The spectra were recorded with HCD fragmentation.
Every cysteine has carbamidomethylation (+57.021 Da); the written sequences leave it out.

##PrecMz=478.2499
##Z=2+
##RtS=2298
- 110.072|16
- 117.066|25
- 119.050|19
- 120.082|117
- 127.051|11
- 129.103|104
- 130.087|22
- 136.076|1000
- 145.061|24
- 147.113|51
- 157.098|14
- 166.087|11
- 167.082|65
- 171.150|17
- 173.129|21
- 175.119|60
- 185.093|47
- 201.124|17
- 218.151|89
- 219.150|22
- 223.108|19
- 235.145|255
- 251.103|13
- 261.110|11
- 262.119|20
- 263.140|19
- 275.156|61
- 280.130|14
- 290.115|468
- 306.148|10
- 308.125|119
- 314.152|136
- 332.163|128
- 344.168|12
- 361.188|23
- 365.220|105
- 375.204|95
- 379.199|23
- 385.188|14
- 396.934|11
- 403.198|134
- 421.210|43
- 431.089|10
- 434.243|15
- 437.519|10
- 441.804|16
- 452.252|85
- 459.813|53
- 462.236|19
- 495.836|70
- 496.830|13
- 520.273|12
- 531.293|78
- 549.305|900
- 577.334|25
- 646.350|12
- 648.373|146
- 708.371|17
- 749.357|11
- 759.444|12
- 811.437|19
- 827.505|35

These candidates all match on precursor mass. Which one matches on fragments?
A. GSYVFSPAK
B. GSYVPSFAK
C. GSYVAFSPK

B
Looking at matched b and y ions, we get 8 for A, 10 for B and 7 for C.

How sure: 0.99
Identified fragments: a2 = 117.066; immonium F = 120.082; b2-H2O = 127.051; y1-H2O = 129.103; y1-NH3 = 130.087; immonium Y = 136.076; b2 = 145.061; y1 = 147.113; PS-CO internal = 157.098; PS-H2O internal = 167.082; PS internal = 185.093; y2-NH3 = 201.124; y2 = 218.151; SY-CO internal = 223.108; YV-CO internal = 235.145; SY internal = 251.103; YV internal = 263.140; y5^2 = 275.156; a3 = 280.130; b3-H2O = 290.115; SFA internal = 306.148; b3 = 308.125; PSF-H2O internal = 314.152; PSF internal = 332.163; y3 = 365.220; PSFA internal = 403.198; y4-H2O = 434.243; y4 = 452.252; y5-H2O = 531.293; y5 = 549.305; y6 = 648.373; y7 = 811.437